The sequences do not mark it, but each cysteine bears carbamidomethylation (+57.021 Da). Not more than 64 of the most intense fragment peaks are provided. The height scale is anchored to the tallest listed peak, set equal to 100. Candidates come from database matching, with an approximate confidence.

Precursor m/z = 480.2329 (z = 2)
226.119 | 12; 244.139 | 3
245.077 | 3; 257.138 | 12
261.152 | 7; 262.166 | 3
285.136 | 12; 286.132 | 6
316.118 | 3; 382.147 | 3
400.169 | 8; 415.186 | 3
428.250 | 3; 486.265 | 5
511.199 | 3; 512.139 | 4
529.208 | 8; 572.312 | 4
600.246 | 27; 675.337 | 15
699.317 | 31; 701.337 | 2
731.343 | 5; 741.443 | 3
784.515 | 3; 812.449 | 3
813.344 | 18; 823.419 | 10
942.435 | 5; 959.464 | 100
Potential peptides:
* HFDEAVNK, probability 0.99
PTMs: none; Elemental formula: C42H62N12O14; Monoisotopic mass: 958.4508 Da; Explained intensity: 78%; Bond coverage: 6 of 7; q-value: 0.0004; Observed mass: 958.451 Da; Order not shown by the fragments: H1-F2
Peak annotations: {"internal DE": 245.077, "a2+": 257.138, "y2+": 261.152, "b2+": 285.136, "internal DEA": 316.118, "b3-H2O+": 382.147, "b3+": 400.169, "internal DEAV": 415.186, "b4-H2O+": 511.199, "b4+": 529.208, "b5+": 600.246, "y6+": 675.337, "b6+": 699.317, "b7+": 813.344, "parent+": 959.464}

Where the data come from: Material from Xenopus laevis was analysed. Recorded for this sample: material: chromatin immunoprecipitate from sperm nuclei replicated in egg extract; extract: formaldehyde cross-linked chromatin immunoprecipitation, in-gel tryptic digest. The digestion used trypsin. Spectrometer: TripleTOF 4600.